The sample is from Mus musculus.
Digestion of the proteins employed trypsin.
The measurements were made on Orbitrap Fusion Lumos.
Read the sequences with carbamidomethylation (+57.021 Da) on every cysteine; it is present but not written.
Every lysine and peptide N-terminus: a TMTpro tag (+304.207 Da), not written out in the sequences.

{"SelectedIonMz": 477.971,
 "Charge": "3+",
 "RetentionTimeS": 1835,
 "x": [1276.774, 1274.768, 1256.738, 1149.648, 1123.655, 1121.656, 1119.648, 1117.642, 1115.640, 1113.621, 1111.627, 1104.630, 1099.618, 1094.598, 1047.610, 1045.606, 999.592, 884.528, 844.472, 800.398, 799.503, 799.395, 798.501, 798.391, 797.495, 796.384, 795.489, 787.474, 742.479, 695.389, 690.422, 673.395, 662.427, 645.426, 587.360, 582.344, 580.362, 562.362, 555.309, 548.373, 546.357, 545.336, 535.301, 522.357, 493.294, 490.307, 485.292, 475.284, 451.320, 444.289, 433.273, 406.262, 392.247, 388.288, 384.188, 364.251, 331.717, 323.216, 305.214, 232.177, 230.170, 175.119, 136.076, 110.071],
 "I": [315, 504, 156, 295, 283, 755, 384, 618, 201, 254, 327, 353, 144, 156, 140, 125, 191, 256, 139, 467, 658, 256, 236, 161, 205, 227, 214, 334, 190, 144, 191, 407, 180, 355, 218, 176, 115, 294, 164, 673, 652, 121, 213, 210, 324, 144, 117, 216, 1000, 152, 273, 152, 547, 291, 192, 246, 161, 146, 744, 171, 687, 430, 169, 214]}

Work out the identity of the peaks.
451.320 = y1 | 548.373 = y2 | 645.426 = y3 | 323.216 = y3++ | 742.479 = y4 | 562.362 = b2 | 690.422 = b3 | 787.474 = b4 | 884.528 = b5 | 545.336 = b2-NH3 | 673.395 = b3-NH3 | 662.427 = a3 | 305.214 = tag ion

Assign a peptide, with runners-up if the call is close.
#1 RTQPPPK [0.98]

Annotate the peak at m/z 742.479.
mz=742.479; ion=y4; description=the last 4 residues (PPPK), charge 1+

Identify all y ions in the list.
y1, y2, y3 and y4.

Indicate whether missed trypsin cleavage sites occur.
Missed sites: 1, after R1.

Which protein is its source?
NADH dehydrogenase [ubiquinone] 1 alpha subcomplex subunit 7 (Ndufa7, Q9Z1P6), residues 34 to 40.